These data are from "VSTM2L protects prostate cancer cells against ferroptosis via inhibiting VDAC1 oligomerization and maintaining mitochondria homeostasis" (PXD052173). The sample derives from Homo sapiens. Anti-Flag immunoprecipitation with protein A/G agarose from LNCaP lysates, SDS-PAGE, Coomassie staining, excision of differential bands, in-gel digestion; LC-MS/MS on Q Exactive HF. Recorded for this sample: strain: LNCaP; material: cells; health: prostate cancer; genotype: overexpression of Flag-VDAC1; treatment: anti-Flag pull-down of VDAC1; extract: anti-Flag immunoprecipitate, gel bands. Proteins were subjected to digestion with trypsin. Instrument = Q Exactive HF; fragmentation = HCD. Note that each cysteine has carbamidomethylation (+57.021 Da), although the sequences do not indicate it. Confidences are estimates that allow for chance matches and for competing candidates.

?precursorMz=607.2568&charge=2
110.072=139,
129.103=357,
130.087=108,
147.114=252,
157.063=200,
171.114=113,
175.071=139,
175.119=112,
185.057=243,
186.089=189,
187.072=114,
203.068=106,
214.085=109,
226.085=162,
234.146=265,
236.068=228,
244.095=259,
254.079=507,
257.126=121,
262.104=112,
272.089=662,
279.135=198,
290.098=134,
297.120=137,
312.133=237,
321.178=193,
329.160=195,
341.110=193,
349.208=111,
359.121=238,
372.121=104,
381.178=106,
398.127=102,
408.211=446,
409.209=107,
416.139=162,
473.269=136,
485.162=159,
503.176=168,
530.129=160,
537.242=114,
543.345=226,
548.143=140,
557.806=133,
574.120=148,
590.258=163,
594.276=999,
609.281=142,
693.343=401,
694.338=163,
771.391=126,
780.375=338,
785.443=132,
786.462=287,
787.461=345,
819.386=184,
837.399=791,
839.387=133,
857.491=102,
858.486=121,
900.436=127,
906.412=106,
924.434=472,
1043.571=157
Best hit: [+27.9949]-SSSSGSVGESSSK [0.85]
Modifications: formylation on the N-terminus
Monoisotopic mass: 1212.5106 Da
Intensity explained: 51%
Bonds covered: 10 of 12
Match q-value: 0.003
Protein match: Keratin, type I cytoskeletal 10 (KRT10, P13645)
Taxon: Homo sapiens
Explained peaks: 147.11 (y1), 234.15 (y2), 321.18 (y3), 408.21 (y4), 594.28 (y6), 693.34 (y7), 780.38 (y8), 837.40 (y9), 924.43 (y10), 203.07 (b2), 290.10 (b3), 129.10 (y1-18), 130.09 (y1-17), 819.39 (y9-18), 906.41 (y10-18), 185.06 (b2-18), 272.09 (b3-18), 359.12 (b4-18), 416.14 (b5-18), 503.18 (b6-18), 175.07 (a2), 262.10 (a3), 187.07 (GE internal)